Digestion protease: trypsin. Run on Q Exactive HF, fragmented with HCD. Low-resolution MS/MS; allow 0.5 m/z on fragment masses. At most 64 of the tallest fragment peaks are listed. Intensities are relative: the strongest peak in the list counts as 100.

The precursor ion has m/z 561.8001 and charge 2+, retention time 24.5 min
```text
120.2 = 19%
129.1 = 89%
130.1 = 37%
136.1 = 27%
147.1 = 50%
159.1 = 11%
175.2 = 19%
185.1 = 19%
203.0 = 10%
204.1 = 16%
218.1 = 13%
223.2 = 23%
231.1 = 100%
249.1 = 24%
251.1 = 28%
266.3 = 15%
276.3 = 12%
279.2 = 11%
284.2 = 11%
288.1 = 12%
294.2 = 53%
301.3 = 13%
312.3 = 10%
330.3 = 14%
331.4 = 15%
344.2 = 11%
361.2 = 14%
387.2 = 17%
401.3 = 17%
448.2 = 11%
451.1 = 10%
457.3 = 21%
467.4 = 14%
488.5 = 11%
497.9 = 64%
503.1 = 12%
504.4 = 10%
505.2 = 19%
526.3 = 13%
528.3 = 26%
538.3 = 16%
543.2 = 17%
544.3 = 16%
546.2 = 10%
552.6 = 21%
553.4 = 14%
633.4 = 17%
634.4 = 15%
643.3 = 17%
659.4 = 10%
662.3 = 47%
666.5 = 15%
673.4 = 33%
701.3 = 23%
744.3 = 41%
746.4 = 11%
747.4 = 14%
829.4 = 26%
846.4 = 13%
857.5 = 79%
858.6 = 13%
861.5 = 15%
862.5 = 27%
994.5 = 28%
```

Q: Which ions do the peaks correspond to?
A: 120.2 = Imm-F | 129.1 = y1-H2O | 136.1 = Imm-Y | 147.1 = y1 | 249.1 = b2-NH3 | 266.3 = b2 | 276.3 = y2-H2O | 294.2 = y2 | 361.2 = b3-H2O | 457.3 = y3 | 497.9 = y8 2+ | 528.3 = y4 | 643.3 = y5 | 666.5 = b6 | 744.3 = y6 | 829.4 = b7 | 857.5 = y7 | 858.6 = y7 iso1 | 994.5 = y8

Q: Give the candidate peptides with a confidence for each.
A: KHLTDAYFK
Confidence: 0.99
Alternatives: n/a

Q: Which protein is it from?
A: Large ribosomal subunit protein eL6 (RPL6, Q02878), residues 210 to 218.

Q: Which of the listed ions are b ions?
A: b2, b6 and b7.